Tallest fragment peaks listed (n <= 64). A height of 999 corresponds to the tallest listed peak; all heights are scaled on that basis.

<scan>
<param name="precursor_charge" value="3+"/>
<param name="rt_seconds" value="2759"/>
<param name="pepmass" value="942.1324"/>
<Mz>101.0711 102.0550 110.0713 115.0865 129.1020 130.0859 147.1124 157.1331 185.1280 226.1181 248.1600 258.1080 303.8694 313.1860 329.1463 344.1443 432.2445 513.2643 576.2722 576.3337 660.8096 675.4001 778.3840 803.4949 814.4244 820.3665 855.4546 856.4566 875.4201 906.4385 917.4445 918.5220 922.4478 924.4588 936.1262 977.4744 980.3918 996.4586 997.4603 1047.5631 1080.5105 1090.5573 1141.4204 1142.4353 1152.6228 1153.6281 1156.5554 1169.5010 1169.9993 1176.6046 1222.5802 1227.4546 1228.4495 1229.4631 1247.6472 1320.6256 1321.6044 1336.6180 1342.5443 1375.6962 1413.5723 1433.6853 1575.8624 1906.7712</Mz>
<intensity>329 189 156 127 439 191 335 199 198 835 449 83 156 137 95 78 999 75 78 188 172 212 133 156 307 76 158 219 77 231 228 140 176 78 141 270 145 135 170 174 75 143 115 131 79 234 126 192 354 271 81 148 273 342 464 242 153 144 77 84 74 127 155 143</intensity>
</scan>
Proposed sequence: no peptide assigned

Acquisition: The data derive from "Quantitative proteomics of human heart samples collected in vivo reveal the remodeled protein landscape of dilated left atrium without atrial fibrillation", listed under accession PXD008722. The analysed material came from Homo sapiens. Conditions of this sample: material: right atrium biopsy; clinical group: mitral valve regurgitation; fraction: 2. Cleaved with trypsin. Instrument used: Q Exactive. Fragmentation used: HCD.